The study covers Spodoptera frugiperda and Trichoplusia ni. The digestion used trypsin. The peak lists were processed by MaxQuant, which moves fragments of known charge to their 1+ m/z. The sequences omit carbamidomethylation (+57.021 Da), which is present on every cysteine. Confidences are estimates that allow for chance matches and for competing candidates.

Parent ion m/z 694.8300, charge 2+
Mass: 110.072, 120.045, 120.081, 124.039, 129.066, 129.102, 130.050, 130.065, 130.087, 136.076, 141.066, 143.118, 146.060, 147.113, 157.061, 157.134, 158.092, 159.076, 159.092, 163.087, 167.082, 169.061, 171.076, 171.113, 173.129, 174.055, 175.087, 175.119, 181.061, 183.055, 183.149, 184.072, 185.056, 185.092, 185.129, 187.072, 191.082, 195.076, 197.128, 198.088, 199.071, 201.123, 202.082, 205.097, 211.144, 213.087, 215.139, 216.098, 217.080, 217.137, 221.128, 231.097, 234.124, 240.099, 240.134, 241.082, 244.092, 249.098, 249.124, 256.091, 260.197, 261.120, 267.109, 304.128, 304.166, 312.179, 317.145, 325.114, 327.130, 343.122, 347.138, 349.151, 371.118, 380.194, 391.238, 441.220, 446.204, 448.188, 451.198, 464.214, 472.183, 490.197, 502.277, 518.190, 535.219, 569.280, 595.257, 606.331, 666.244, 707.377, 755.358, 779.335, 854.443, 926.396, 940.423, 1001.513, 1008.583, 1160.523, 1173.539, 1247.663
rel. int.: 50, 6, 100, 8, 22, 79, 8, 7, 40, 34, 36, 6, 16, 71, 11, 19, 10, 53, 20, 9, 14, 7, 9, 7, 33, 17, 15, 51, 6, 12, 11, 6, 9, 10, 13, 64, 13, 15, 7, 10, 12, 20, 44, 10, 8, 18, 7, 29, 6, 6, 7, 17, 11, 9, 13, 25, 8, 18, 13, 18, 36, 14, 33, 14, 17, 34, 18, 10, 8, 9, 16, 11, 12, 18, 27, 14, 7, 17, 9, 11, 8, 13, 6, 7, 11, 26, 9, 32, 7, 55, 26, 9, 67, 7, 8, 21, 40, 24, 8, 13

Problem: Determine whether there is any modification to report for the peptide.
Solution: No modifications to list.

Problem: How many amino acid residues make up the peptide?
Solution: Peptide length = 12 residues.

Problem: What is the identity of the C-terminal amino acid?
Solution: K, that is, lysine.

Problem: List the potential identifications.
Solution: GESNFFTSQMIK [almost certain]

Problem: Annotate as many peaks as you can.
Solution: y1 (147.113), y2 (260.197), y3 (391.238), y5 (606.331), y6 (707.377), y7 (854.443), y8 (1001.513), b2 (187.072), b5 (535.219), y1-H2O (129.102), y1-NH3 (130.087), b2-H2O (169.061), b3-H2O (256.091), b4-NH3 (371.118), b5-NH3 (518.190), a2 (159.076), internal-TSQ (317.145), internal-SQM (347.138), internal-SNF (349.151), internal-TSQM (448.188), internal-FTSQ (464.214), immonium F (120.081)

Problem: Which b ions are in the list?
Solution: b2 and b5.